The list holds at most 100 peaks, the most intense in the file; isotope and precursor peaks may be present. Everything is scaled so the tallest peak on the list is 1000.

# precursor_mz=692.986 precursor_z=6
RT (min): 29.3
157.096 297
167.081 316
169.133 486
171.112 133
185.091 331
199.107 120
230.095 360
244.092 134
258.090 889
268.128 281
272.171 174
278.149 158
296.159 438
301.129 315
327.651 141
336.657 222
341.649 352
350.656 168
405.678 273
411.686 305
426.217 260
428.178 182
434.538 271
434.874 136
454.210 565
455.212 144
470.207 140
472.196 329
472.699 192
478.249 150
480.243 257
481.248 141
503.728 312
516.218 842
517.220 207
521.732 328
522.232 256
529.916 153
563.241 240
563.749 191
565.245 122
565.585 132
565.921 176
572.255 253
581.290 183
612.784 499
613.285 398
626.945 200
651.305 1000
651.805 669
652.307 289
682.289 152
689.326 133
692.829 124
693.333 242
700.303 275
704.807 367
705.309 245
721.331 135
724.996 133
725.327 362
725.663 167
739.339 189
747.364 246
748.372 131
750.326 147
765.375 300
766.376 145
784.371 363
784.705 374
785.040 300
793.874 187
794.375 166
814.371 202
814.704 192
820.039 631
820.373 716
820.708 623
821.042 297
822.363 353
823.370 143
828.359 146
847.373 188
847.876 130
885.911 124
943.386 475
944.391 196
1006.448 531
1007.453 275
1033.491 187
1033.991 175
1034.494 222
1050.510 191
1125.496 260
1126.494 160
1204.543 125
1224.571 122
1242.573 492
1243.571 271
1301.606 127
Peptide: HYTNPSQDVTVPC[Carbamidomethyl]PVPSTPPTPSPSTPPTPSP[Oxidation]SC[Carbamidomethyl]C[Carbamidomethyl]HPR
Estimated probability: 0.10
Competing matches: HYTNPSQDVTVPC[Carbamidomethyl]PVPSTPPTPSPSTP[Oxidation]PTPSPSC[Carbamidomethyl]C[Carbamidomethyl]HPR, 0.10; HYTNPSQDVTVPC[Carbamidomethyl]PVPSTPPTPSPSTPP[Oxidation]TPSPSC[Carbamidomethyl]C[Carbamidomethyl]HPR, 0.10; HYTNPSQDVTVPC[Carbamidomethyl]PVPSTPPTPSPSTPPTP[Oxidation]SPSC[Carbamidomethyl]C[Carbamidomethyl]HPR, 0.10
Localization is not certain.
Precursor neutral mass: 4151.872 Da
Peaks accounted for (best match):
- y2, 272.171
- int TPP-H2O, 278.149
- int TPP, 296.159
- b2, 301.129
- b6-H2O 2+, 341.649
- b6 2+, 350.656
- b7-H2O 2+, 405.678
- int PSQD, 428.178
- int VPC[Carbamidomethyl]P, 454.210
- int VPC[Carbamidomethyl]P isotope, 455.212
- y12 3+, 470.207
- b8 2+, 472.196
- b8 2+ isotope, 472.699
- int PSTPP, 480.243
- int PSTPP isotope, 481.248
- b4, 516.218
- b4 isotope, 517.220
- b9 2+, 521.732
- b9 2+ isotope, 522.232
- y15 3+, 565.245
- y15 3+ isotope, 565.585
- y15 3+ 2nd isotope, 565.921
- b10 2+, 572.255
- int PSTPPT, 581.290
- b11-H2O 2+, 612.784
- b11-H2O 2+ isotope, 613.285
- b6-H2O, 682.289
- b6, 700.303
- y12 2+, 704.807
- y12 2+ isotope, 705.309
- y20 3+, 724.996
- b13 2+, 750.326
- y23 3+, 820.039
- y23 3+ isotope, 820.373
- y23 3+ 2nd isotope, 820.708
- y23 3+ 3rd isotope, 821.042
- b7, 828.359
- y15 2+, 847.373
- y15 2+ isotope, 847.876
- b8, 943.386
- b8 isotope, 944.391
- b10-H2O, 1125.496
- b10-H2O isotope, 1126.494
- b11-H2O, 1224.571
- b11, 1242.573
- b11 isotope, 1243.571

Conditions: Tissue samples come in paired C and N pieces from nine donors (G2–G10), possibly cancer and adjacent normal tissue. Plasma and RB samples were processed in triplicate with additional pretreatment variants (SMSC, RPR). The proteins underwent trypsin digestion. The technique used to fragment the peptides was HCD.